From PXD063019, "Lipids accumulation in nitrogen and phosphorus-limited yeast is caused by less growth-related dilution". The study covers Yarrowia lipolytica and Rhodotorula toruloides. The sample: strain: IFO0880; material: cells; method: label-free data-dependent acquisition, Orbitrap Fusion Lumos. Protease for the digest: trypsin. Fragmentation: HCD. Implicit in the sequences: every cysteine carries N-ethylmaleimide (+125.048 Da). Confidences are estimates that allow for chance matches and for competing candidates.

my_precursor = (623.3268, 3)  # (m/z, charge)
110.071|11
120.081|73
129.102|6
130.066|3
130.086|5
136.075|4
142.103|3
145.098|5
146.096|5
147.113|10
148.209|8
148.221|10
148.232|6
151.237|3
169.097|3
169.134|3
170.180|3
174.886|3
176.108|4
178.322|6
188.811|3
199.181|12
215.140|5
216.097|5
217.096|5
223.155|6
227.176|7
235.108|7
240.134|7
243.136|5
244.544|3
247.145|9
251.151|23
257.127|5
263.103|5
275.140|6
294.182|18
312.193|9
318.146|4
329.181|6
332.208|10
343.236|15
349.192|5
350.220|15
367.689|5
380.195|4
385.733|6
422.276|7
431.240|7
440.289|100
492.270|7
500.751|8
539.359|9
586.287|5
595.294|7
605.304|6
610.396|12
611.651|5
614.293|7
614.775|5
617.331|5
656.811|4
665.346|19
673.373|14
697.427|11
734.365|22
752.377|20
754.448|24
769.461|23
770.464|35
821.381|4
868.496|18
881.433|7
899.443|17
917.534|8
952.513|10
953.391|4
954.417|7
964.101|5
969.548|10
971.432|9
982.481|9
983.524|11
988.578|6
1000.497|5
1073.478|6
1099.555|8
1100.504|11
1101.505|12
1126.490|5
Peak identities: {"y1": 147.11, "y3": 343.24, "y4": 440.29, "y5": 539.36, "y6": 610.40, "y7": 697.43, "y8": 754.45, "y9": 868.50, "y10": 969.55, "b2": 251.15, "b3": 350.22, "b5": 665.35, "b6": 752.38, "b7": 899.44, "b8": 1000.50, "b8++": 500.75, "b10++": 586.29, "y1-H2O": 129.10, "y1-NH3": 130.09, "y4-H2O": 422.28, "y10-NH3": 952.51, "b3-H2O": 332.21, "b6-H2O": 734.37, "b6-H2O++": 367.69, "b7-H2O": 881.43, "b8-H2O": 982.48, "b12-NH3++": 656.81, "a2": 223.16, "precursor-H2O+++": 617.33, "TN internal": 216.10, "SF internal": 235.11, "VPP internal": 294.18, "H immonium": 110.07, "F immonium": 120.08}
Hits:
1. HLVWESFTNGSAVPPVK (very strong)
Matched intensity: 58%
Backbone bonds with an ion: 13 of 16
Precursor neutral mass: 1866.959 Da